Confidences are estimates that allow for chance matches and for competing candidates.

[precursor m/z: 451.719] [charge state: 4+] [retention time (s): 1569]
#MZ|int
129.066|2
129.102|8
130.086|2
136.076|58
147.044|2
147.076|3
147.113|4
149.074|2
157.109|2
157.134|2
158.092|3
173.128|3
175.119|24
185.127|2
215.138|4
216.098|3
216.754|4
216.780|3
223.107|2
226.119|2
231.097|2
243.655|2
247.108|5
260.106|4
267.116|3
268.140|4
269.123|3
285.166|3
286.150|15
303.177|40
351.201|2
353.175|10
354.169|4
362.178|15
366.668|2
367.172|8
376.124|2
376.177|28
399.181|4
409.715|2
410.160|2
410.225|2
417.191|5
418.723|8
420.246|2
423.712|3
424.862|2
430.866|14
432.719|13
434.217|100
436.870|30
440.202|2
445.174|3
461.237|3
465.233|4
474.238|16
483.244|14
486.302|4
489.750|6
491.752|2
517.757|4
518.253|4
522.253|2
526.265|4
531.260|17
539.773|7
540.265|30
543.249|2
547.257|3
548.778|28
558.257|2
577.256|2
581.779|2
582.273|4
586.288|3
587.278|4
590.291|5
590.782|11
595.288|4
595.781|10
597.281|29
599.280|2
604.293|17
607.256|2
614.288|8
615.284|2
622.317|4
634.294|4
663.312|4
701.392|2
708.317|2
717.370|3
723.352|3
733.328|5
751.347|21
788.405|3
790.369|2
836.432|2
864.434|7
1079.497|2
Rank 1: EERQAHLTNQYMQR
Reliability: 99%
Calculated mass: 1802.8482 Da
Explained intensity: 62%
Protein match: Polyadenylate-binding protein 1 (Pabpc1, P29341)
Position in protein: 372-385
Organism: Mus musculus
Stretches of unproven order: E1-Q4
Fragment annotation: y1 = 175.119 | y2 = 303.177 | y3 = 434.217 | y4 = 597.281 | b4 = 543.249 | b5 = 614.288 | b6 = 751.347 | b6^2+ = 376.177 | b7 = 864.434 | b7^2+ = 432.719 | b8^2+ = 483.244 | b9^2+ = 540.265 | b10^2+ = 604.293 | y1-H2O = 157.109 | y1-NH3 = 158.092 | y2-H2O = 285.166 | y2-NH3 = 286.150 | y3-NH3 = 417.191 | y5-NH3 = 708.317 | y8-H2O^2+ = 518.253 | y9-NH3^2+ = 587.278 | b6-H2O^2+ = 367.172 | b7-H2O^2+ = 423.712 | b8-H2O^2+ = 474.238 | b9-H2O^2+ = 531.260 | b10-H2O^2+ = 595.288 | a2 = 231.097 | a6 = 723.352 | a7 = 836.432 | int. LT = 215.138 | int. TN = 216.098 | int. MQ = 260.106 | immonium Y = 136.076

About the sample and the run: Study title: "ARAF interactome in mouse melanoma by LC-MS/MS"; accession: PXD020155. Taxonomy: Mus musculus. Experimental condition: strain: NRAS-mutated mouse melanoma cells; material: cultured melanoma cells; medium: HAM F-12 with 10% fetal bovine serum; extract: anti-ARAF immunoprecipitation, on-bead tryptic digest. Digest: trypsin. The instrument in this experiment was Q Exactive HF-X; ions were fragmented by HCD.